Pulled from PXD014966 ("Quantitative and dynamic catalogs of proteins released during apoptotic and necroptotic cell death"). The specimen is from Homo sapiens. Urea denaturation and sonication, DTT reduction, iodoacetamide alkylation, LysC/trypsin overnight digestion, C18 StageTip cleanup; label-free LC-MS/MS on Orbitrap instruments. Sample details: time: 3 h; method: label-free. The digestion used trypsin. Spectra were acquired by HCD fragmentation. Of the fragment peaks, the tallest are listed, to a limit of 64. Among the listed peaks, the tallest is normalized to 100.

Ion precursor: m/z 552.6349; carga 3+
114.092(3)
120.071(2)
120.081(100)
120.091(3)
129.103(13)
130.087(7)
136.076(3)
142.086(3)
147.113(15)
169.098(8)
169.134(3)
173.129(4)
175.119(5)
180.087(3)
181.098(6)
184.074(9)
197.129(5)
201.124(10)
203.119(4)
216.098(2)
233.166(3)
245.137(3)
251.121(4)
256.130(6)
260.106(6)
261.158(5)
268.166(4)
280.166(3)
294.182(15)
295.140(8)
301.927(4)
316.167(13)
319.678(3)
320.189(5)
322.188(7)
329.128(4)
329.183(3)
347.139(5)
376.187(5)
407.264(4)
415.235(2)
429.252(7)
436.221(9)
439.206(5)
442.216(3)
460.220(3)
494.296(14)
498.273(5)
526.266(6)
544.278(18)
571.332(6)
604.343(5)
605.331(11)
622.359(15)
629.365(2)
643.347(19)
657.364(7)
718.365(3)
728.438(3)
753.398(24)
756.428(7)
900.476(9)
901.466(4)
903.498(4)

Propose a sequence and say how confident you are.
VPAFLDLFMQSLFK
Posterior probability: 99%

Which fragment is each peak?
120.081: imm F; 129.103: y1-H2O+; 130.087: y1-NH3+; 147.113: y1+; 169.098: int. PA; 169.134: a2+; 173.129: int. SL-CO; 197.129: b2+; 201.124: int. SL; 216.098: int. QS; 233.166: int. FL-CO; 260.106: int. MQ; 261.158: int. FL; 268.166: b3+; 294.182: y2+; 316.167: int. PAF; 329.128: int. MQS-H2O; 329.183: int. QSL; 347.139: int. MQS; 376.187: int. FLD; 407.264: y3+; 415.235: b4+; 429.252: int. PAFL; 460.220: int. MQSL; 494.296: y4+; 498.273: y8-H2O++; 544.278: int. PAFLD; 604.343: y5-H2O+; 605.331: y5-NH3+; 622.359: y5+; 643.347: b6+; 657.364: int. PAFLDL; 728.438: a7+; 753.398: y6+; 756.428: b7+; 900.476: y7+; 903.498: b8+

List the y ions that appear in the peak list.
y1, y2, y3, y4, y5, y6 and y7.

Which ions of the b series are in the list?
b2, b3, b4, b6, b7 and b8.

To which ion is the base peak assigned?
Identity of m/z 120.081: imm F - the immonium ion of phenylalanine.

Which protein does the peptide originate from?
Negative elongation factor C/D (NELFCD, Q8IXH7), residues 330 to 343.